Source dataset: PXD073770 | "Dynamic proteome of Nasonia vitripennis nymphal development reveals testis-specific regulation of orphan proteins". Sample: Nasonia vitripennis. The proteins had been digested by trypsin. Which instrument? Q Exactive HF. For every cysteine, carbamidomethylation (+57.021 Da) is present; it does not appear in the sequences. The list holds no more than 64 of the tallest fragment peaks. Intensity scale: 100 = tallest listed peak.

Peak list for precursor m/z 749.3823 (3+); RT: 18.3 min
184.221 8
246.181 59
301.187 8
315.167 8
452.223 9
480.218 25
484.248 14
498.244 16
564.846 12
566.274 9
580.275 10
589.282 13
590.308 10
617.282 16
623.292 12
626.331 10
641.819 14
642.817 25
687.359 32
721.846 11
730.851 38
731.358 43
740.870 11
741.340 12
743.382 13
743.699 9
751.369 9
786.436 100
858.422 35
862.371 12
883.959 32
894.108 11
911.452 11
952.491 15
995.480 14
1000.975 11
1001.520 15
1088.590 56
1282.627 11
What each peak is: 246.181 (y_2 +VK) | 590.308 (y_5 +NTE) | 786.436 (y_7 +PV) | 1088.590 (y_10 +SSK) | 626.331 (y_11^2 +Y) | 883.959 (y_15^2) | 952.491 (y_16^2 +H) | 687.359 (y_18^3 +GV) | 480.218 (b_5) | 617.282 (b_6 +H) | 858.422 (b_8 +LQ) | 995.480 (b_9 +H) | 498.244 (b_9^2) | 623.292 (b_11^2 +YS) | 730.851 (b_13^2 +SK) | 1000.975 (b_18^2) | 721.846 (b_13-H2O^2) | 452.223 (a_5) | 589.282 (a_6) | 743.382 (prec-H2O^3) | 743.699 (prec-NH3^3) | 315.167 (internal VNT) | 731.358 (b_13^2 13C)
Possible sequences:
- ADGVHHLQHYSSKPVNTEVK | secure, 99%
Modifications: none | Calculated monoisotopic mass: 2245.1240 Da | Matched intensity: 75% | Protein match: Uncharacterized protein (A0A7M7G218) | Protein positions: 257-276 | Organism: Nasonia vitripennis | Neutral mass: 2245.125 Da | Order taken from the database: A1-D2, G3-V4, L7-Q8, S12-K13, P14-V15, N16-E18, V19-K20